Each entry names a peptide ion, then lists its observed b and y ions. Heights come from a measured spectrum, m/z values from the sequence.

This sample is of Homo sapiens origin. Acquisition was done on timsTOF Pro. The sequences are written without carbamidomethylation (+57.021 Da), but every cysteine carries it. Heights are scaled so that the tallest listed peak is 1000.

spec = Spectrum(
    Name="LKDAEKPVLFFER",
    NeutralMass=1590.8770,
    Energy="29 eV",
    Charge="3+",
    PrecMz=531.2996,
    mz=np.array([451.230,675.856,907.504,598.298,454.255,709.390,518.303,1164.641,1235.678,1035.599,711.382,685.388,441.258,810.451]),
    intensity=np.array([1000,871,720,570,538,516,505,505,430,409,323,312,280,237]),
    label=["y3","y11^2+","y7","y4","y7^2+","b12^2+","y8^2+","y9","y10","y8","y5","b6","b8^2+","y6"]
)

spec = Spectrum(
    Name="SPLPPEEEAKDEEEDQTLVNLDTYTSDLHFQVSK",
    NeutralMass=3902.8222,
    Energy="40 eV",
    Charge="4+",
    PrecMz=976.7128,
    mz=np.array([1290.595,990.507,1019.460,234.145,608.340,912.395,884.431,581.299,750.367,1041.031,1060.542,745.399,1162.574,298.176,333.213,461.272,373.203]),
    intensity=np.array([1000,915,830,660,617,606,596,511,500,489,489,426,383,160,117,117,106]),
    label=["b23^2+","y17^2+","b18^2+","y2","y5","b16^2+","y15^2+","y10^2+","b7","y18^2+","y9","y6","y20^2+","b3","y3","y4","y6^2+"]
)

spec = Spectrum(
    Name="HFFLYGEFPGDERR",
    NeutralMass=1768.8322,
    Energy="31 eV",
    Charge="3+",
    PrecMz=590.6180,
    mz=np.array([613.283,669.826,365.186,816.894,743.360,285.135,729.364,460.263,438.720,545.287,288.148,894.414,331.220,632.311,432.203,765.372,876.432,230.635,503.241,1041.483,575.290,1005.475,383.190,798.367,531.752,708.350,1225.560]),
    intensity=np.array([1000,588,526,526,471,393,393,368,323,320,295,287,265,259,214,203,192,184,173,161,159,136,95,70,36,31,31]),
    label=["y10^2+","y11^2+","y6^2+","y13^2+","y12^2+","b2","y6","y3","y7^2+","b4","y4^2+","b7","y2","y5","b3","b6","y7","y3^2+","y8^2+","b8","y4","y8","b6^2+","b13^2+","y9^2+","b5","y10"]
)

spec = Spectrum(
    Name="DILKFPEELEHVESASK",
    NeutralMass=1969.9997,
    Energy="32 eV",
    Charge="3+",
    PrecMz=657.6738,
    mz=np.array([392.214,815.410,972.504,790.404,617.366,676.348,871.952,677.828,757.384,521.257,751.362,379.196,620.325,912.954,443.717,564.780,886.427,833.920,843.461,1354.649,1128.553,1214.630]),
    intensity=np.array([1000,1000,871,832,782,772,772,634,604,594,584,555,535,485,475,475,416,317,277,109,99,99]),
    label=["y4","y14^2+","b8","b13^2+","b5","b11^2+","y15^2+","y12^2+","y7","y5","y13^2+","y7^2+","y6","b16^2+","y8^2+","y10^2+","y8","b14^2+","b7","y12","y10","b10"]
)

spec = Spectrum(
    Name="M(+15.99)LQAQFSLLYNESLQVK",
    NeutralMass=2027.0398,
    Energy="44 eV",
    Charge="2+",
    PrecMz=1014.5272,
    mz=np.array([389.185,817.441,487.324,935.466,261.127,1206.673,703.398,1048.550,735.349,574.356,822.381,980.505,1568.832,374.240,1440.773,1654.815,588.281,1211.613,460.222,1093.589,1293.705,246.181]),
    intensity=np.array([1000,726,682,672,646,620,575,558,531,513,504,496,478,451,416,416,363,363,248,230,212,195]),
    label=["b3","y7","y4","b8","b2","y10","y6","b9","b6","y5","b7","y8","y13","y3","y12","b14","b5","b10","b4","y9","y11","y2"]
)

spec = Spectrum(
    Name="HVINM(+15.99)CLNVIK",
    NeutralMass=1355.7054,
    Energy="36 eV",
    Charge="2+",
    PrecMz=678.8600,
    mz=np.array([237.135,1007.501,771.328,359.265,350.219,473.308,260.197,1219.654,464.262,884.412,998.455,611.297,893.458,1210.607,1120.585,746.423,1097.523]),
    intensity=np.array([1000,581,516,505,387,387,360,360,274,274,258,220,204,204,134,129,113]),
    label=["b2","y8","b6","y3","b3","y4","y2","y10","b4","b7","b8","b5","y7","b10","y9","y6","b9"]
)